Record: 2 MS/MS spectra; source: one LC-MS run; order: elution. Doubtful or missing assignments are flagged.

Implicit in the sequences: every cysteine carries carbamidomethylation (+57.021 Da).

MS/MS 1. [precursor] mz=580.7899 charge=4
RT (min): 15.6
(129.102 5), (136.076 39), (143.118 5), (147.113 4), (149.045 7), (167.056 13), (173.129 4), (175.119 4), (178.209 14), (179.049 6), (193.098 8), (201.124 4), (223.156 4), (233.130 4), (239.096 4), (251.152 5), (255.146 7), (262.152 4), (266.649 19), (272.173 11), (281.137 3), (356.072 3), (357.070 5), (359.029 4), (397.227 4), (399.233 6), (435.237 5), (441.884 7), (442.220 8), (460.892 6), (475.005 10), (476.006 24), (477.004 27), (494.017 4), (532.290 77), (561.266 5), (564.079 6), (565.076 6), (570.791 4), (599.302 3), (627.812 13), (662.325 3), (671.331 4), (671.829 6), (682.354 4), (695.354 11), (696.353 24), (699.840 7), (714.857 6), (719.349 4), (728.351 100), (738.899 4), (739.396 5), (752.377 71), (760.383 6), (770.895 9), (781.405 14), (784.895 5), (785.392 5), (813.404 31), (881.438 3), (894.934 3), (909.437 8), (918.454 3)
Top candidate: none found

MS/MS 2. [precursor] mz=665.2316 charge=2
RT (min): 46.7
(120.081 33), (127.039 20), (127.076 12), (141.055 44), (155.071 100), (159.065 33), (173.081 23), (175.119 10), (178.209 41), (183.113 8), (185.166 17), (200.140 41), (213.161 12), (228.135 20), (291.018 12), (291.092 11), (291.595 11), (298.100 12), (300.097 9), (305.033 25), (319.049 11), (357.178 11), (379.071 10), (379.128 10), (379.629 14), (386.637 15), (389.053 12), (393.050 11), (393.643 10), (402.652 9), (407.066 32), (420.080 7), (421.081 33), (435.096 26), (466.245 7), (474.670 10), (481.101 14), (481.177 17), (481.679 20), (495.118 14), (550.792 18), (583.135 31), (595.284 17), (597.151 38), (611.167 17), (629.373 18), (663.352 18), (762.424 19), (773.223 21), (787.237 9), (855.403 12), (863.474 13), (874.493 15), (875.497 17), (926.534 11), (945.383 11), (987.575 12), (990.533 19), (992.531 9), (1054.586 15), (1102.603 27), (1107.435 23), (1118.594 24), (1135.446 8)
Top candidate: unassigned

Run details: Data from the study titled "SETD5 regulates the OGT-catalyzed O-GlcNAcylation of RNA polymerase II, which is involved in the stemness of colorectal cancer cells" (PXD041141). Origin (species): Homo sapiens. The study asks how SETD5 drives stemness of colorectal cancer cells and whether it mediates OGT-catalyzed O-GlcNAcylation of RNA polymerase II. For mass spectrometry, Flag-tagged SETD5 was expressed in HEK293T cells together with OGT under OGA inhibitor (Thiamet-G) treatment, immunoprecipitated, and gel-digested to map its O-GlcNAcylation sites. Recorded for this sample: material: cells; genotype: overexpression of Flag-tagged SETD5 and OGT; treatment: Thiamet-G (OGA inhibitor); extract: anti-FLAG immunoprecipitation, SETD5 gel band in-gel tryptic digest. Cleaved with trypsin. MS instrument: Orbitrap Fusion Lumos | fragmentation: HCD.